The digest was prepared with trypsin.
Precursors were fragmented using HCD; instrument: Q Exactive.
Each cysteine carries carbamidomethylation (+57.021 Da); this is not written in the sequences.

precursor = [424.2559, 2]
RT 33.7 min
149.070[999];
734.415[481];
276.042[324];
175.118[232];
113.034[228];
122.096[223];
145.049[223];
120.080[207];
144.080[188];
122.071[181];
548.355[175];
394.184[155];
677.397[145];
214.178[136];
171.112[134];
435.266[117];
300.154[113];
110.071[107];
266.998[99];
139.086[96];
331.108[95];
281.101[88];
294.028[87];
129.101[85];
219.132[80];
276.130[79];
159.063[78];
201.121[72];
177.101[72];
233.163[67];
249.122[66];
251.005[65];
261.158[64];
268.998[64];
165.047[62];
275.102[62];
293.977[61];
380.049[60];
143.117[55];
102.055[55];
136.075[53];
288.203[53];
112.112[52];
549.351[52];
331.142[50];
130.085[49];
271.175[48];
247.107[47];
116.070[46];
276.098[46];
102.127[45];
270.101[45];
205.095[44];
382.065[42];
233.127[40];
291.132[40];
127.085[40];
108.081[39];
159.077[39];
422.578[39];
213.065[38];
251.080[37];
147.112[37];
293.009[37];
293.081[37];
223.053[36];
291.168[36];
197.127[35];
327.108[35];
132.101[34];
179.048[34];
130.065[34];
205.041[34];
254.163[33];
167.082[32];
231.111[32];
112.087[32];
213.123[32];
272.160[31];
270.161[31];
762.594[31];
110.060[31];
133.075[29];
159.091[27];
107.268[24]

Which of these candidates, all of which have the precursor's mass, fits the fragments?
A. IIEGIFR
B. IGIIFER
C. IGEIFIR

C. Tally of matched b and y ions: 3 for A, 4 for B and 8 for C.

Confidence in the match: confident, 99%
Peak annotations: 102.055 = imm. E, 112.087 = imm. R-NH3, 120.080 = imm. F, 143.117 = a2, 171.112 = b2, 175.118 = y1, 271.175 = y2-NH3, 272.160 = a3, 288.203 = y2, 300.154 = b3, 435.266 = y3, 548.355 = y4, 677.397 = y5, 734.415 = y6